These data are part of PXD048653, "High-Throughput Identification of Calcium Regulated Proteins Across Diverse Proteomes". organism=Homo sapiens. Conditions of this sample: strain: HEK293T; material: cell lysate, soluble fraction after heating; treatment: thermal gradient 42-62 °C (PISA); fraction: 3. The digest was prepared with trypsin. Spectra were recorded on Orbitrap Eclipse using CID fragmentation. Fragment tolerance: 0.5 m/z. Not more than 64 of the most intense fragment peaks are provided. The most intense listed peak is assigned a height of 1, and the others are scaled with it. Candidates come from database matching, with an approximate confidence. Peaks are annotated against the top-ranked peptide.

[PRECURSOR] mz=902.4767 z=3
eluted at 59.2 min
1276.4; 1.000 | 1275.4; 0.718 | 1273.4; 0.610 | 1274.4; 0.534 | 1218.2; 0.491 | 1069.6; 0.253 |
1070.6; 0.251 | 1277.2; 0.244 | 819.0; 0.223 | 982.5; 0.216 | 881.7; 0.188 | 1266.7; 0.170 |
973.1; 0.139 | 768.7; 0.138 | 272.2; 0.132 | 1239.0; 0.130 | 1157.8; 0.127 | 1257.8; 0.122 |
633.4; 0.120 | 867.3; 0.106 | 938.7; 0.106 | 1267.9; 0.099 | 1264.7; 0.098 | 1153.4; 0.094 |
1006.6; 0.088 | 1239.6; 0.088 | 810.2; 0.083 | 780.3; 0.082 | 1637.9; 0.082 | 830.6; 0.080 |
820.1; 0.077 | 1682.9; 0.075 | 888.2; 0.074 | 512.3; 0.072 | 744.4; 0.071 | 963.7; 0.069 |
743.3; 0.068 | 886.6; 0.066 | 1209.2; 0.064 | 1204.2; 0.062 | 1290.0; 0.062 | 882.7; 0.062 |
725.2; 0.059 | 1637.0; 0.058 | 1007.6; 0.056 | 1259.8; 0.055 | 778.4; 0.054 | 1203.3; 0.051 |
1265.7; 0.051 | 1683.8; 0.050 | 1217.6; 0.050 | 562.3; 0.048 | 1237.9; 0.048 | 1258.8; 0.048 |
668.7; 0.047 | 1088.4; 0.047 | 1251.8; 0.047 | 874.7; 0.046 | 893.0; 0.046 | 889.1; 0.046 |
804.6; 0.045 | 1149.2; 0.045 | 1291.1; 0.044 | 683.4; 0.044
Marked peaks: y2 +PR = 272.2, y7 = 743.3, y8 +S = 830.6, y11 +PAA = 1069.6, y17 = 1682.9, y19(2+) +SR = 963.7, y23(2+) = 1157.8, b3 +(+304.21)-SGL = 562.3, b4 +A = 633.4, b5 +F = 780.3, b7(2+) +SR = 512.3, b10(2+) +PSQ = 668.7, b12(2+) +LS = 768.7, b13 +T = 1637.0, b13(2+) = 819.0, b16(2+) +PAA = 938.7, b17(2+) +S = 982.5, b21(2+) = 1153.4, b22(2+) +E = 1217.6, y13-H2O = 1239.6, b7-NH3 = 1006.6, b13-H2O(2+) = 810.2, b17-H2O(2+) = 973.1, b6 or b14(2+) = 867.3, b7-NH3 M+1 = 1007.6, y17 M+1 = 1683.8
Suggested sequence: (+304.21)-SGLAFSRPSQLSTPAASPSASEPR, firm
Mods: a TMTpro tag on the N-terminus
Intensity explained: 31%
Bonds covered: 12 of 23
Protein match: F-box/WD repeat-containing protein 9 (FBXW9, Q5XUX1)
Protein positions: 43-66
Measured neutral mass: 2704.408 Da
Order not shown by the fragments: G2-L3, S6-R7, P8-Q10, L11-S12, P14-A16, P18-S21, P23-R24